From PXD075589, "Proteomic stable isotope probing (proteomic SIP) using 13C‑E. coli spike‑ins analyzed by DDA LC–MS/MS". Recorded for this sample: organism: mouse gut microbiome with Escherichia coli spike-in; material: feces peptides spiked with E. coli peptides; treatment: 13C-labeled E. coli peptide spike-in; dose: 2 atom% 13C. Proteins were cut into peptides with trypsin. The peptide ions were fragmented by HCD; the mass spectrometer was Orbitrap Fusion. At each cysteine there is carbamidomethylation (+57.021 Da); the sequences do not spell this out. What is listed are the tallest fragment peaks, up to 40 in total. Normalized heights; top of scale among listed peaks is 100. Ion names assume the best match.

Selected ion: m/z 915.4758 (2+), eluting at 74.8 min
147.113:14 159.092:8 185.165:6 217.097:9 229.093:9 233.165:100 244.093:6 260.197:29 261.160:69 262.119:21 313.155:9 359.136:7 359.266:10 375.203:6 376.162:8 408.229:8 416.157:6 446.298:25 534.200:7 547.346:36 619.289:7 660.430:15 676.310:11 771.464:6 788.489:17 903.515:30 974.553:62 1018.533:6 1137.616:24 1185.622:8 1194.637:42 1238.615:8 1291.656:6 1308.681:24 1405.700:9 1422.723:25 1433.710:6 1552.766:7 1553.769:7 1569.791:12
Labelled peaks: 147.113 (y1 +K); 260.197 (y2 +L); 359.266 (y3 +V); 446.298 (y4 +S); 547.346 (y5 +T); 660.430 (y6 +I); 788.489 (y7 +Q); 903.515 (y8 +D); 974.553 (y9 +A); 1137.616 (y10 +Y); 1194.637 (y11 +G); 1308.681 (y12 +N); 1422.723 (y13 +N); 1569.791 (y14 +F); 261.160 (b2 +FL); 408.229 (b3 +F); 771.464 (y7-NH3); 1291.656 (y12-NH3); 1405.700 (y13-NH3); 619.289 (b5-NH3); 676.310 (b6-NH3); 233.165 (a2); 229.093 (int(NN)); 244.093 (int(DQ)); 262.119 (int(FN)); 375.203 (int(LFN)); 376.162 (int(FNN))
Best match: FLFNNGYADQITSVLK (near certain, 99%)
Mods: none | Molecular formula: C85H128N20O25 | Share of listed intensity explained: 87% | Bond coverage: 14 of 15 | Precursor neutral mass: 1828.937 Da